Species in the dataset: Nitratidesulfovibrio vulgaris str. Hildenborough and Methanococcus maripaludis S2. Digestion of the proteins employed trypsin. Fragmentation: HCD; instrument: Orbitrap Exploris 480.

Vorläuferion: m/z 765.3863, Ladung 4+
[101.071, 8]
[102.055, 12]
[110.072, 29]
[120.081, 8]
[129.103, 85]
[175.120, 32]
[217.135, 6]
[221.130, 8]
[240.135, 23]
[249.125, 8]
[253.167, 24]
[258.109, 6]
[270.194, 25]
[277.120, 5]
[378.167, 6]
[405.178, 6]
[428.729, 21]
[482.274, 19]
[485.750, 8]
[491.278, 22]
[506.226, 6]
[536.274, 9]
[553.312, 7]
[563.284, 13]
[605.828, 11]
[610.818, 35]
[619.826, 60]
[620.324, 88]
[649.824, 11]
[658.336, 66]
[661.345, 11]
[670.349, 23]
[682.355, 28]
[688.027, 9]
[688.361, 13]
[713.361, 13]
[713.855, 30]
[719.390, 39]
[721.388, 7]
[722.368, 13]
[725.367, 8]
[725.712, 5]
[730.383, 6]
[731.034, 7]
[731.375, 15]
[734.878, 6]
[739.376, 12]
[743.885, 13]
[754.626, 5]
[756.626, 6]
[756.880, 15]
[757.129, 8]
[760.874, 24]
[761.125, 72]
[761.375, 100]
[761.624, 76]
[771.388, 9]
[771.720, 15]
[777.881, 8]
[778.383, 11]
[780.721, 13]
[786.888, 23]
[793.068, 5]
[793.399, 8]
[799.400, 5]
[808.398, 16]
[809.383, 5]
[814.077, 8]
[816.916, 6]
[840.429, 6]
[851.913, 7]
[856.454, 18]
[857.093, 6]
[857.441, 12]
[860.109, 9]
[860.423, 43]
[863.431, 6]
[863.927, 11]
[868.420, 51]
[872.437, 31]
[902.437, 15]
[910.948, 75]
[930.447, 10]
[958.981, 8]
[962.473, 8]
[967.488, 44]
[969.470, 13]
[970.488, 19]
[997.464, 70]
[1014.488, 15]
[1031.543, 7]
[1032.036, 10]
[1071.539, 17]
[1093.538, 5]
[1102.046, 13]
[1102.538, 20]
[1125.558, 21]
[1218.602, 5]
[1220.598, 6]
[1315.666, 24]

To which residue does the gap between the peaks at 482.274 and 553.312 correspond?
A residue mass of 71.037, that of alanine (A), matches the observed gap of 71.038.

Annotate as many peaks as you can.
- Q immonium, 101.071
- E immonium, 102.055
- H immonium, 110.072
- F immonium, 120.081
- y1, 175.120
- int TF-CO, 221.130
- int TF, 249.125
- b2-NH3, 253.167
- int EQ, 258.109
- b2, 270.194
- int FE, 277.120
- int TFE, 378.167
- int FEQ, 405.178
- y7^2, 428.729
- b4, 482.274
- y8^2, 485.750
- y4, 491.278
- int TFEQ, 506.226
- y9^2, 536.274
- b5, 553.312
- b10^2, 563.284
- b11-H2O^2, 610.818
- b11^2, 619.826
- y5, 620.324
- y11-NH3^2, 649.824
- y11^2, 658.336
- b12-H2O^2, 661.345
- b12^2, 670.349
- b6, 682.355
- y17^3, 688.027
- y17^3+i, 688.361
- y12-H2O^2, 713.361
- y12-NH3^2, 713.855
- y6, 719.390
- y12^2, 722.368
- y18^3, 731.034
- y18^3+i, 731.375
- b13-H2O^2, 734.878
- b7, 739.376
- b13^2, 743.885
- precursor-NH3^4, 761.125
- precursor-NH3^4+i, 761.375
- precursor-NH3^4+2i, 761.624
- y13-H2O^2, 777.881
- y13-H2O^2+i, 778.383
- b20^3, 780.721
- y13^2, 786.888
- y20^3, 793.068
- y20^3+i, 793.399
- b14-H2O^2, 799.400
- b14^2, 808.398
- a8, 840.429
- y14-NH3^2, 851.913
- y7, 856.454
- y14^2, 860.423
- b15-H2O^2, 863.431
- b15-NH3^2, 863.927
- b8, 868.420
- b15^2, 872.437
- y15-NH3^2, 902.437
- y15^2, 910.948
- y24^3, 930.447
- y16-NH3^2, 958.981
- y16^2, 967.488
- a9, 969.470
- y8, 970.488
- b9, 997.464
- y17^2, 1031.543
- y17^2+i, 1032.036
- y9, 1071.539
- b19-NH3^2, 1093.538
- b19^2, 1102.046
- b19^2+i, 1102.538
- b10, 1125.558
- y10, 1218.602
- y11, 1315.666

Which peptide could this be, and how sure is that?
IRPDAEGEEKLTFEQPFTNHVEGMKR, confident, 99%

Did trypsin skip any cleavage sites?
After K10 and K25; 2 in total.

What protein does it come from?
Acetate kinase (ackA, Q726S6, Nitratidesulfovibrio vulgaris), residues 45 to 70.

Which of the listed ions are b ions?
b2, b4, b5, b6, b7, b8, b9, b10, b11, b12, b13, b14, b15, b19 and b20.